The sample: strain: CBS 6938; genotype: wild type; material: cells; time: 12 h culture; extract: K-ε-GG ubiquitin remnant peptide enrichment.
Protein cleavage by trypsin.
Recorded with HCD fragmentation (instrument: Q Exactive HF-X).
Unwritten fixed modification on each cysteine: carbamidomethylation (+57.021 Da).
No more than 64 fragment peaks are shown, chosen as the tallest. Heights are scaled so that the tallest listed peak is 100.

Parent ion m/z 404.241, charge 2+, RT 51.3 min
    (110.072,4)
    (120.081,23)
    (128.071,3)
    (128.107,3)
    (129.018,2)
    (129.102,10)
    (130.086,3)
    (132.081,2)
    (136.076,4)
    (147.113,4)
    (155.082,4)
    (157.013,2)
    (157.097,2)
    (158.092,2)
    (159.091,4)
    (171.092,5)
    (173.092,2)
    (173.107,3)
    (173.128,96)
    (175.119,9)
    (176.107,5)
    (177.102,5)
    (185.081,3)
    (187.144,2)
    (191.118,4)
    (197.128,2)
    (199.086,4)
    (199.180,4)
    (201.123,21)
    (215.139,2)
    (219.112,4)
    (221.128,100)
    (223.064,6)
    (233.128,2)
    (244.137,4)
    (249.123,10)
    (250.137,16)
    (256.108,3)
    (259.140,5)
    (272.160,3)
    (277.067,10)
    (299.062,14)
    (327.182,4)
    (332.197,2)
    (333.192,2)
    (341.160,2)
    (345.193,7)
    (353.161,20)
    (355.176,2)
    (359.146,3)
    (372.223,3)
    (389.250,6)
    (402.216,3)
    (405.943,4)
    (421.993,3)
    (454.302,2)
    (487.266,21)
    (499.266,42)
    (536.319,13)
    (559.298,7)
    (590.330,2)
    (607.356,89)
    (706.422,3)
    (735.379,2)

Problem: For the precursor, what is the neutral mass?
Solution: Taking the proton mass 1.00728 off the m/z and then multiplying by 2 gives 806.467 Da.

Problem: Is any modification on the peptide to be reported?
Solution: No, there is none to report.

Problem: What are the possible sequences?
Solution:
1. TVAFLTR [0.99]

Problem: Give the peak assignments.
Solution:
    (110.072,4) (?)
    (120.081,23) (imm(F))
    (128.071,3) (?)
    (128.107,3) (?)
    (129.018,2) (?)
    (129.102,10) (?)
    (130.086,3) (?)
    (132.081,2) (?)
    (136.076,4) (?)
    (147.113,4) (?)
    (155.082,4) (?)
    (157.013,2) (?)
    (157.097,2) (?)
    (158.092,2) (y1-NH3)
    (159.091,4) (?)
    (171.092,5) (?)
    (173.092,2) (?)
    (173.107,3) (?)
    (173.128,96) (a2)
    (175.119,9) (y1)
    (176.107,5) (?)
    (177.102,5) (?)
    (185.081,3) (?)
    (187.144,2) (internal-LT-CO)
    (191.118,4) (internal-AF-CO)
    (197.128,2) (internal-LT-H2O)
    (199.086,4) (?)
    (199.180,4) (?)
    (201.123,21) (b2)
    (215.139,2) (internal-LT)
    (219.112,4) (internal-AF)
    (221.128,100) (?)
    (223.064,6) (?)
    (233.128,2) (?)
    (244.137,4) (?)
    (249.123,10) (?)
    (250.137,16) (?)
    (256.108,3) (?)
    (259.140,5) (y2-NH3)
    (272.160,3) (b3)
    (277.067,10) (?)
    (299.062,14) (?)
    (327.182,4) (?)
    (332.197,2) (internal-AFL)
    (333.192,2) (?)
    (341.160,2) (?)
    (345.193,7) (?)
    (353.161,20) (?)
    (355.176,2) (?)
    (359.146,3) (?)
    (372.223,3) (y3-NH3)
    (389.250,6) (y3)
    (402.216,3) (?)
    (405.943,4) (?)
    (421.993,3) (?)
    (454.302,2) (?)
    (487.266,21) (?)
    (499.266,42) (?)
    (536.319,13) (y4)
    (559.298,7) (?)
    (590.330,2) (y5-NH3)
    (607.356,89) (y5)
    (706.422,3) (y6)
    (735.379,2) (?)

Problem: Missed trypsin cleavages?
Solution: Zero.

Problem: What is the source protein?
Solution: Pattern-formation protein/guanine nucleotide exchange factor (A0A0F7SK31), residues 505 to 511.